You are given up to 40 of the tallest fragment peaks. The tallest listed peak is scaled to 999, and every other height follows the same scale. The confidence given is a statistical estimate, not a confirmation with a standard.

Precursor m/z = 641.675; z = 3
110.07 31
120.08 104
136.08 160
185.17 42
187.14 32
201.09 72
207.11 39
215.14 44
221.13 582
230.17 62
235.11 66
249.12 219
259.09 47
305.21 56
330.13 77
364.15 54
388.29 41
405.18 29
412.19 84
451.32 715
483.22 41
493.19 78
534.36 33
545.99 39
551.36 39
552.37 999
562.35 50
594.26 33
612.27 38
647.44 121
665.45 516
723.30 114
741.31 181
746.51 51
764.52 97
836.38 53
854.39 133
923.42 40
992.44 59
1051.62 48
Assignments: 451.32 [y1], 552.37 [y2], 665.45 [y3], 764.52 [y4], 249.12 [b2], 412.19 [b3], 483.22 [b4], 612.27 [b5], 741.31 [b6], 854.39 [b7], 534.36 [y2-H2O], 647.44 [y3-H2O], 746.51 [y4-H2O], 1051.62 [y7-H2O], 594.26 [b5-H2O], 723.30 [b6-H2O], 836.38 [b7-H2O], 923.42 [b8-H2O], 221.13 [a2], 187.14 [LT-CO internal], 201.09 [AE internal], 207.11 [YA-CO internal], 215.14 [LT internal], 235.11 [YA internal], 259.09 [EE internal], 330.13 [AEE internal], 364.15 [YAE internal], 405.18 [SSMV internal], 493.19 [YAEE internal], 120.08 [imm(F)], 136.08 [imm(Y)], 305.21 [tag ion]
Possible sequences:
- TFYAEEISSMVLTK[+304.2071] (very strong, 99%)
Mods: a TMTpro tag on K14
Species: Python bivittatus
Precursor neutral mass: 1922.003 Da
Stretches of unproven order: T1-F2, S8-M10

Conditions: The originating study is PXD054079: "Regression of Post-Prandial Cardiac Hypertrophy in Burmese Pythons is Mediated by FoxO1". The sample was prepared from Python bivittatus. Recorded for this sample: material: heart ventricle tissue; mixed: pooled feeding timepoints (TMT multiplex). Digestion enzyme: trypsin. Spectrometer: Q Exactive HF-X. The software merged each recognised isotope cluster into one peak at charge 1.